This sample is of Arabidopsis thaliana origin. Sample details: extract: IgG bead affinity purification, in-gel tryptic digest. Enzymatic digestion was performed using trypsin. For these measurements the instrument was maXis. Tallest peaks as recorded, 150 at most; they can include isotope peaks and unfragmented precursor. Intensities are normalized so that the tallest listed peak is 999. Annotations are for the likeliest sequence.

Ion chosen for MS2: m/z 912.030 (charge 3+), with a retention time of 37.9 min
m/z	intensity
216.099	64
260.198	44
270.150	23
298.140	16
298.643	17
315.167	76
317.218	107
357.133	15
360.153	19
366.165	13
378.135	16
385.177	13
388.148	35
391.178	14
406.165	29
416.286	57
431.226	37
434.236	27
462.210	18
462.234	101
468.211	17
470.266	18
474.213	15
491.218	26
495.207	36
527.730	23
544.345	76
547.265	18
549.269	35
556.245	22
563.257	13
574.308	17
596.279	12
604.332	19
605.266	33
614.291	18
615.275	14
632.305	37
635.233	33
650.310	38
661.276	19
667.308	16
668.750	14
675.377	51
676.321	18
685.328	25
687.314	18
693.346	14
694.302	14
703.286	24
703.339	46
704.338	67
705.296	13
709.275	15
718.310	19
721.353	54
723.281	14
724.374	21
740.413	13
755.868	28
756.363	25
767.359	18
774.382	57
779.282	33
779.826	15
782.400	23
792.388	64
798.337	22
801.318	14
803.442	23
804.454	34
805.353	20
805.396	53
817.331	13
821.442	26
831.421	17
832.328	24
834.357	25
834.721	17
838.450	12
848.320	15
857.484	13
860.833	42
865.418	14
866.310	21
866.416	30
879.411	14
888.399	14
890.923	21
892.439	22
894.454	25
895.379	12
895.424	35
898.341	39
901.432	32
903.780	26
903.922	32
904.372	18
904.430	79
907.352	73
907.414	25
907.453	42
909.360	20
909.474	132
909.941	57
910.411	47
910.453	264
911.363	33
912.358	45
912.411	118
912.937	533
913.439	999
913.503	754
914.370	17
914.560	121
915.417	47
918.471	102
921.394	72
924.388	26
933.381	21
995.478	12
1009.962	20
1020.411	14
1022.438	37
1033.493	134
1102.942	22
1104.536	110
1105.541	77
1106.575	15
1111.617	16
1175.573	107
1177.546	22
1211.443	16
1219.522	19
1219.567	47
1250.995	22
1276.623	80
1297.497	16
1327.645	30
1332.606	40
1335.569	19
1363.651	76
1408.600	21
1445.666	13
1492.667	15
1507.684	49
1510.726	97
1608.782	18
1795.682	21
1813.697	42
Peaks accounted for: y4 495.21 | b8 635.23 | b10 779.28 | b11-H2O 848.32 | b11 866.31 | y8 921.39 | y9 1022.44 | b16 1297.50 | b21-H2O 1795.68 | b21 1813.70
Candidate: GSGSSGSDGSSGEGTSGTEQTPEAEFEEA
Probability correct: 0.60
Runners-up: something else, probability 0.40
Measured neutral mass: 2733.068 Da